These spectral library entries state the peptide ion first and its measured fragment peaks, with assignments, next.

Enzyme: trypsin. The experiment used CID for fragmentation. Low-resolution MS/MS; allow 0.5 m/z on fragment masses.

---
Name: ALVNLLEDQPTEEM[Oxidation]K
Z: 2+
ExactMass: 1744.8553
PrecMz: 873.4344
mz: [600.2,624.3,737.7,738.4,747.4,750.3,751.5,760.8,765.2,769.0,775.3,777.2,781.4,782.4,784.6,790.9,802.2,804.2,805.4,809.1,814.3,816.1,820.9,823.2,824.1,825.1,828.0,828.9,831.9,833.0,834.5,838.0,838.7,839.4,840.3,841.2,842.0,843.1,846.5,847.4,849.4,850.5,851.5,852.6,855.4,856.3,857.1,861.6,862.5,863.7,864.6,979.4,980.5,993.4,994.1,996.6,1019.9,1096.1,1116.2,1122.3,1146.5,1235.5,1323.7,1363.8]
RelativeIntensity: [6,5,19,5,6,29,6,6,4,5,4,5,18,7,6,5,4,5,4,5,4,7,13,5,7,6,5,6,12,16,9,100,19,8,10,9,10,5,34,42,11,7,5,6,41,21,9,12,11,7,24,6,5,8,7,11,5,7,4,13,5,11,4,4]
assignment: [null,"b6",null,null,null,"y6","y6 isotope",null,null,null,null,null,"y13^2",null,null,null,null,null,null,null,null,null,null,null,null,null,null,null,null,null,null,"y14^2",null,null,null,null,null,null,null,null,null,null,null,null,null,null,null,null,null,null,"parent-H2O^2","b9-NH3",null,"y8",null,"b9",null,null,null,"y9",null,"y10","b12",null]
How sure: very high, 99%